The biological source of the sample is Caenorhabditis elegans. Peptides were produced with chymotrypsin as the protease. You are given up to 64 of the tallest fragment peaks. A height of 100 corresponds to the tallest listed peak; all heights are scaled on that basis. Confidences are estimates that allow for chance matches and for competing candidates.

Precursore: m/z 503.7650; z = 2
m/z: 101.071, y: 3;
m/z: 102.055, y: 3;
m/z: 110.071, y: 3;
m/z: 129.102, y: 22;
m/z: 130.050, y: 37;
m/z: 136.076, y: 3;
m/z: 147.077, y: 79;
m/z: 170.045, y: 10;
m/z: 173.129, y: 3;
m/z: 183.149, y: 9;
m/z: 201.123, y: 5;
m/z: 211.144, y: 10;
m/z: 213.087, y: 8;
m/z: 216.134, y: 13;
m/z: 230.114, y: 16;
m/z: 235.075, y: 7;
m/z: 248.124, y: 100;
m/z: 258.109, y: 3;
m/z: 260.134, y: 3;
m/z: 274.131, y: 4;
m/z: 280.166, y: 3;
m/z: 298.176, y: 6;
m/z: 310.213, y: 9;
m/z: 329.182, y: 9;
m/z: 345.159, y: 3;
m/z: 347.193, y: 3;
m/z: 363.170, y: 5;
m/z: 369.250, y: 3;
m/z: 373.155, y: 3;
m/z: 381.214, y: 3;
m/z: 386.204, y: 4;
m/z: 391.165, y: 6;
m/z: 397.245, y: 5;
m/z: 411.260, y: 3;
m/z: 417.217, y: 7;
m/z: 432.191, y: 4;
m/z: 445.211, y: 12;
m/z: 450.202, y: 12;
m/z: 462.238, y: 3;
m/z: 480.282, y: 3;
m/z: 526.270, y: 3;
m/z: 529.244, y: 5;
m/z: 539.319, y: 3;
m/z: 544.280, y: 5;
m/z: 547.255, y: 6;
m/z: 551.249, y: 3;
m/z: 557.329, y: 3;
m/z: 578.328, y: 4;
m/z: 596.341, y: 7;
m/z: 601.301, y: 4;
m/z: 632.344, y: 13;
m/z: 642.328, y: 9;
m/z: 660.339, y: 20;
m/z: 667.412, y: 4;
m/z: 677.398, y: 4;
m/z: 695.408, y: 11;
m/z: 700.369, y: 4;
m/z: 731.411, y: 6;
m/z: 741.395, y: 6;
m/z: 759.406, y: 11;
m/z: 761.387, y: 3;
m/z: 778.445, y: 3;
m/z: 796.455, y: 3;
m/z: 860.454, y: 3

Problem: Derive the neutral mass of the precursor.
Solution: Evaluating 2 × (m/z − 1.00728) gives 1005.515 Da.

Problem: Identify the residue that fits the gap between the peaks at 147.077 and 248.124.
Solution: The two peaks differ by 101.047; this matches threonine (T), residue mass 101.048.

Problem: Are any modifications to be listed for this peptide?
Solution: Yes, specifically oxidation on M3.

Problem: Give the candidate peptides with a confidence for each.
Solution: SKM[+15.9949]SPIVTQ
Confidence: 99%
Other possibilities: none found

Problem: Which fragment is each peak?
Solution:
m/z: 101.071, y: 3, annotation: Q immonium;
m/z: 102.055, y: 3, annotation: ?;
m/z: 110.071, y: 3, annotation: ?;
m/z: 129.102, y: 22, annotation: ?;
m/z: 130.050, y: 37, annotation: y1-NH3;
m/z: 136.076, y: 3, annotation: ?;
m/z: 147.077, y: 79, annotation: y1;
m/z: 170.045, y: 10, annotation: ?;
m/z: 173.129, y: 3, annotation: int(VT-CO);
m/z: 183.149, y: 9, annotation: int(PI-CO);
m/z: 201.123, y: 5, annotation: int(VT);
m/z: 211.144, y: 10, annotation: int(PI);
m/z: 213.087, y: 8, annotation: ?;
m/z: 216.134, y: 13, annotation: b2;
m/z: 230.114, y: 16, annotation: y2-H2O;
m/z: 235.075, y: 7, annotation: int(M[+15.9949]S);
m/z: 248.124, y: 100, annotation: y2;
m/z: 258.109, y: 3, annotation: ?;
m/z: 260.134, y: 3, annotation: ?;
m/z: 274.131, y: 4, annotation: b5++;
m/z: 280.166, y: 3, annotation: int(SPI-H2O);
m/z: 298.176, y: 6, annotation: int(SPI);
m/z: 310.213, y: 9, annotation: int(PIV);
m/z: 329.182, y: 9, annotation: y3-H2O;
m/z: 345.159, y: 3, annotation: b3-H2O;
m/z: 347.193, y: 3, annotation: y3;
m/z: 363.170, y: 5, annotation: b3;
m/z: 369.250, y: 3, annotation: ?;
m/z: 373.155, y: 3, annotation: ?;
m/z: 381.214, y: 3, annotation: ?;
m/z: 386.204, y: 4, annotation: b4-CH4SO;
m/z: 391.165, y: 6, annotation: ?;
m/z: 397.245, y: 5, annotation: int(SPIV);
m/z: 411.260, y: 3, annotation: int(PIVT);
m/z: 417.217, y: 7, annotation: ?;
m/z: 432.191, y: 4, annotation: b4-H2O;
m/z: 445.211, y: 12, annotation: int(M[+15.9949]SPI);
m/z: 450.202, y: 12, annotation: b4;
m/z: 462.238, y: 3, annotation: ?;
m/z: 480.282, y: 3, annotation: ?;
m/z: 526.270, y: 3, annotation: ?;
m/z: 529.244, y: 5, annotation: b5-H2O;
m/z: 539.319, y: 3, annotation: y5-H2O;
m/z: 544.280, y: 5, annotation: ?;
m/z: 547.255, y: 6, annotation: b5;
m/z: 551.249, y: 3, annotation: ?;
m/z: 557.329, y: 3, annotation: y5;
m/z: 578.328, y: 4, annotation: ?;
m/z: 596.341, y: 7, annotation: b6-CH4SO;
m/z: 601.301, y: 4, annotation: ?;
m/z: 632.344, y: 13, annotation: a6;
m/z: 642.328, y: 9, annotation: b6-H2O;
m/z: 660.339, y: 20, annotation: b6;
m/z: 667.412, y: 4, annotation: ?;
m/z: 677.398, y: 4, annotation: ?;
m/z: 695.408, y: 11, annotation: b7-CH4SO;
m/z: 700.369, y: 4, annotation: ?;
m/z: 731.411, y: 6, annotation: a7;
m/z: 741.395, y: 6, annotation: b7-H2O;
m/z: 759.406, y: 11, annotation: b7;
m/z: 761.387, y: 3, annotation: ?;
m/z: 778.445, y: 3, annotation: ?;
m/z: 796.455, y: 3, annotation: b8-CH4SO;
m/z: 860.454, y: 3, annotation: b8

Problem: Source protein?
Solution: Short/branched chain specific acyl-CoA dehydrogenase, mitochondrial (acdh-1, H2KZG6), residues 78 to 86.

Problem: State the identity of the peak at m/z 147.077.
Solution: The signal at m/z 147.077 is annotated y1: the last residue (Q), charge 1+.

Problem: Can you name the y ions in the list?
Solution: y1, y2, y3 and y5.